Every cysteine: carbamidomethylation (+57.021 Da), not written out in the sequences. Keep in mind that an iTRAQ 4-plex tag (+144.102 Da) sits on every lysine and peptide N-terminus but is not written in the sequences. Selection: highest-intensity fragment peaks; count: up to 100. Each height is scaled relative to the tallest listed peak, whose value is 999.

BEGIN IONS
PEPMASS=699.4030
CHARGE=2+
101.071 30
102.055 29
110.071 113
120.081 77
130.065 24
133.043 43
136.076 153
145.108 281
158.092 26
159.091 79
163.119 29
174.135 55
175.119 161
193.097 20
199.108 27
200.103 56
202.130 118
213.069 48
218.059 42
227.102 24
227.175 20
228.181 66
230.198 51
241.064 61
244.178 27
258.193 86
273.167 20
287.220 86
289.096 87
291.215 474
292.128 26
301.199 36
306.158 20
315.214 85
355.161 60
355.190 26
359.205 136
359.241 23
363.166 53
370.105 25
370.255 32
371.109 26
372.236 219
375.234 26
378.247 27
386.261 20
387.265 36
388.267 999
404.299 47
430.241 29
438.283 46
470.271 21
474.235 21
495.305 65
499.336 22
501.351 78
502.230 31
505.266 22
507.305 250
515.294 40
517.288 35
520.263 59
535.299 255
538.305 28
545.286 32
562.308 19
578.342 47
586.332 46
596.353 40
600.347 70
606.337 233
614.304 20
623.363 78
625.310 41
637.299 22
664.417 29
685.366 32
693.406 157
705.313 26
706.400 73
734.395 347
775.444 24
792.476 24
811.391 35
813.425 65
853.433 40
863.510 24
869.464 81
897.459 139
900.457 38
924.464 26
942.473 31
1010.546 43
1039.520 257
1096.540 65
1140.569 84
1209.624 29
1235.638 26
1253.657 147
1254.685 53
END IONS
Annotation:
ion	m/z
y1+ +K	291.22
y2+ +P	388.27
y3+ +L	501.35
y4+ +Y	664.42
y5+ +Q	792.48
y6+ +A	863.51
b1+ +G	202.13
b2+ +L	315.21
b3+ +G	372.24
b4+ +Y	535.30
b5+ +A	606.34
b6+ +Q	734.40
b7+ +Y	897.46
b8+ +L	1010.55
y2-H2O+	370.26
y5-NH3+	775.44
b4-H2O+	517.29
a1+	174.14
a2+	287.22
a4+	507.31
a5+	578.34
a6+	706.40
a7+	869.46
int. AQ	200.10
int. QY	292.13
int. YAQ	363.17
immonium Q	101.07
immonium Y	136.08
whole tag	145.11
Shortlist: {"GLGYAQYLPK": "secure, 99%"}
Intensity explained: 55% | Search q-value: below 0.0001 | Source protein: Mitochondrial inner membrane m-AAA protease component AFG3L2 (Afg3l2, Q8JZQ2) | Position in protein: 601-610 | Residues whose order the peaks leave open: none

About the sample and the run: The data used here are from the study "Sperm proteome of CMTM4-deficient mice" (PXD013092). Sample from Mus musculus. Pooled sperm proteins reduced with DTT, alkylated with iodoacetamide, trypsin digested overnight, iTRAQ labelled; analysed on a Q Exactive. Conditions of this sample: material: sperm; itraq mix: Cmtm4 knockout and wild type. Proteolysis: trypsin. The data come from Q Exactive.